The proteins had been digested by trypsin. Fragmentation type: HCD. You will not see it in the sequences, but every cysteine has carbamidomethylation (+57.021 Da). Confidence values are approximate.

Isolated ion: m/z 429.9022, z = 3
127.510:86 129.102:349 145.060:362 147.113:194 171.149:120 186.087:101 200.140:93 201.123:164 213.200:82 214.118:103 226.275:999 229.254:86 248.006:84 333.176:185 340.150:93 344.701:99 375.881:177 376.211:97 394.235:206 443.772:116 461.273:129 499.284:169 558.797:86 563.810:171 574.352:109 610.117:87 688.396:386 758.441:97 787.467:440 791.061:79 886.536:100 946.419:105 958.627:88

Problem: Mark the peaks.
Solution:
y1 147.113
y3 333.176
y4 461.273
y5 574.352
y6 688.396
y6++ 344.701
y7 787.467
y7++ 394.235
y8 886.536
y8++ 443.772
b2 145.060
y1-H2O 129.102
y9-H2O++ 499.284
y10-NH3++ 563.810
GQ internal 186.087
VN internal 214.118

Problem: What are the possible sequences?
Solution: SGQEVVNLKGEK
Confidence: near certain, 99%

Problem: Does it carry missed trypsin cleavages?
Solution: The count is 1, after K9.

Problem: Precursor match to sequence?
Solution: Calculation gives m/z 429.9016, hence an error of +1.4 ppm.